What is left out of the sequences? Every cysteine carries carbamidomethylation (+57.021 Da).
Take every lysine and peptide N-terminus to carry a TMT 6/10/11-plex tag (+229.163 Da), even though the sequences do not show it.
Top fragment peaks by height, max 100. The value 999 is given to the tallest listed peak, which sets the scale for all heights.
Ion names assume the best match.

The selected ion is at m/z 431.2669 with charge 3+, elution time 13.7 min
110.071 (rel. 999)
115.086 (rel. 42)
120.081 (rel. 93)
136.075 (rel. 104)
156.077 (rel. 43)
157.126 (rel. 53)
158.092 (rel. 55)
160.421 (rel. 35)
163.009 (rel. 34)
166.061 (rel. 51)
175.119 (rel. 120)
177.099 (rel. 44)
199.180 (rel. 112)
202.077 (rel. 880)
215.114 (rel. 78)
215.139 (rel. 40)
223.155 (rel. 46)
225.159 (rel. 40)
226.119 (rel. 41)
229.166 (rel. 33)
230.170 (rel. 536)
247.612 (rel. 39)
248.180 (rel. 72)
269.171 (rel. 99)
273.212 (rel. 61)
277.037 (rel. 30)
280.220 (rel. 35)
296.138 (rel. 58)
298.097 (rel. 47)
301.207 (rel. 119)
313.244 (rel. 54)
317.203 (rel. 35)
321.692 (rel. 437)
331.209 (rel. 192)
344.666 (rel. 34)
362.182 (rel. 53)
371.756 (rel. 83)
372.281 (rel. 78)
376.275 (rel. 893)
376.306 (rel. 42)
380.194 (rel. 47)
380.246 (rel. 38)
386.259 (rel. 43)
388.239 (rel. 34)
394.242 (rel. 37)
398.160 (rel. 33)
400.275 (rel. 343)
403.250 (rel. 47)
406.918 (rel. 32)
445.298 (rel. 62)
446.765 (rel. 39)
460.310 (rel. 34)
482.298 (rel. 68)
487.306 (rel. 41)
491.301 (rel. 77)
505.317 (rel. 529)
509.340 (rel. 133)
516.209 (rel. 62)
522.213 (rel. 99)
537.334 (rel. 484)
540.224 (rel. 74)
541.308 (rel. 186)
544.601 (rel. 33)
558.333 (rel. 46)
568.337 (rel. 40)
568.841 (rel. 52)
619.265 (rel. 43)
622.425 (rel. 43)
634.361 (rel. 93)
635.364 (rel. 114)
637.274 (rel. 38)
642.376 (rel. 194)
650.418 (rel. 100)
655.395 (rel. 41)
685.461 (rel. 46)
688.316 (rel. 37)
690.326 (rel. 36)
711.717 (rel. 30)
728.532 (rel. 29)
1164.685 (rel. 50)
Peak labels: 376.275 (y1+ +K), 505.317 (y2+ +E), 642.376 (y3+ +H), 321.692 (y3++), 446.765 (y5++ +HI), 301.207 (b1+ +A), 400.275 (b2+ +V), 537.334 (b3+ +H), 269.171 (b3++), 650.418 (b4+ +I), 394.242 (b5++ +H), 487.306 (y2-H2O+), 273.212 (a1+), 372.281 (a2+), 509.340 (a3+), 622.425 (a4+), 362.182 (internal-IHE-H2O), 380.194 (internal-IHE), 110.071 (H immonium), 230.170 (intact tag)
Possible identities:
1. AVHIHEK | very high, 98%
Modified residues: only the fixed ones; Calculated monoisotopic mass: 1290.7814 Da; Explained intensity: 55%; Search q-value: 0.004; Precursor neutral mass: 1290.779 Da

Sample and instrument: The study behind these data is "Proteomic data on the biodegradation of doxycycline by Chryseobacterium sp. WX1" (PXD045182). The origin of the sample is Chryseobacterium sp. P567. Conditions of this sample: strain: WX1; material: cells; time: 24 h; medium: doxycycline degradation medium. The digestion used trypsin. Instrument used: Orbitrap Exploris 480. Fragmentation used: HCD.